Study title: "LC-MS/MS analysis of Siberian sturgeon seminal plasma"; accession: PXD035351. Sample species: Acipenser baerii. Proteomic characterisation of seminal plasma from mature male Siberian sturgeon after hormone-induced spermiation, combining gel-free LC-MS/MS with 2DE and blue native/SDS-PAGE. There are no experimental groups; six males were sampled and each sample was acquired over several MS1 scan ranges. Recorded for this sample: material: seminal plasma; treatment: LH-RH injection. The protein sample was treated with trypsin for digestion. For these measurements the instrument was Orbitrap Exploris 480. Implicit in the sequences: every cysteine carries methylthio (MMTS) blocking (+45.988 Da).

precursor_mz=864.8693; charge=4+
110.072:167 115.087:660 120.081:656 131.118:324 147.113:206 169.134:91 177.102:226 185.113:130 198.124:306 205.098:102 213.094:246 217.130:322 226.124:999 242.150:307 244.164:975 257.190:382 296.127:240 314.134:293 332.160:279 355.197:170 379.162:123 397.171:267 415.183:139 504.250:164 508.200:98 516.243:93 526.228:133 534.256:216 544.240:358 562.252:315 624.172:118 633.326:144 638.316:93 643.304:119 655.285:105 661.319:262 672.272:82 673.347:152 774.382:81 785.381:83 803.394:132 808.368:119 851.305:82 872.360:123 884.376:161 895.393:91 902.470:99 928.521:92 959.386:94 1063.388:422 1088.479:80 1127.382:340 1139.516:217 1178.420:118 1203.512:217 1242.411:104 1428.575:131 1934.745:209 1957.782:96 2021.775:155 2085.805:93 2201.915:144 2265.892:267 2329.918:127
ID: IQPDTTFVPQPFSPDM[Oxidation]FHLDPDM[Oxidation]CDMEPK, probability 30% / another sequence or form, probability 70%
Observed mass: 3455.448 Da
Ion assignments: 244.164 y2, 120.081 immonium F, 1063.388 y9-CH4SO, 544.240 PFSPD internal, 1127.382 y9, 562.252 PDTTF internal, 242.150 b2, 314.134 PDT internal, 332.160 PFS internal, 2265.892 y19-CH4SO, 661.319 PDTTFV internal, 296.127 PDT-H2O internal, 1934.745 y16-CH4SO, 147.113 y1, 355.197 y3-H2O, 110.072 immonium H, 504.250 y4, 2021.775 y17-CH4SO, 415.183 PDTT internal, 803.394 b7, 2329.918 y19, 1178.420 y10-CH4SO, 1242.411 y10, 902.470 b8, 638.316 b6-H2O, 2085.805 y17, 785.381 b7-H2O, 851.305 y7-CH4SO